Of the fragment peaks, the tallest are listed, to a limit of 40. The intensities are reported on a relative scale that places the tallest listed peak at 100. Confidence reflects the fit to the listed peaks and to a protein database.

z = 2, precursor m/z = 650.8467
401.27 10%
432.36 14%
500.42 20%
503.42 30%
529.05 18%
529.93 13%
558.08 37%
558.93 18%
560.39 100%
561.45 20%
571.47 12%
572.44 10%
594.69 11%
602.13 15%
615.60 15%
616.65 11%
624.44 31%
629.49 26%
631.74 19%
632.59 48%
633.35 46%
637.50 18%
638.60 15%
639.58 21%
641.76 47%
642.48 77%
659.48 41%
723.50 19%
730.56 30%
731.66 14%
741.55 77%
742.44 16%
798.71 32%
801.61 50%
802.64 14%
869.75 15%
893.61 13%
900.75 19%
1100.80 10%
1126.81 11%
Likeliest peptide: VTEAVAAVGAEQR (confidence 0.99)
Calculated mass: 1299.6783 Da; Precursor mass error: +0.4 ppm; Matched intensity: 59%; Bond coverage: 9 of 12; From protein: LysM domain-containing protein (SELMODRAFT_448537, D8T818); Organism: Selaginella moellendorffii
Fragment annotation: 401.27 [b4], 432.36 [y3], 500.42 [b5], 503.42 [y4], 560.39 [y5], 561.45 [y5 13C], 571.47 [b6], 624.44 [b7-H2O], 641.76 [parent-H2O^2], 659.48 [y6], 723.50 [b8-H2O], 730.56 [y7], 731.66 [y7 13C], 741.55 [b8], 742.44 [b8 13C], 798.71 [b9], 801.61 [y8], 802.64 [y8 13C], 869.75 [b10], 900.75 [y9], 1100.80 [y11], 1126.81 [b12]

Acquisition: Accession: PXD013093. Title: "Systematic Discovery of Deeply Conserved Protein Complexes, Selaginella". Sample origin: Selaginella moellendorffii. Experimental condition: run type: fraction series; material: green tissue; extract: native protein extract, size exclusion chromatography; fraction: SEC fraction 03. Proteins were proteolysed with trypsin. The data come from Orbitrap Fusion Lumos. Low-resolution MS/MS; allow 0.5 m/z on fragment masses.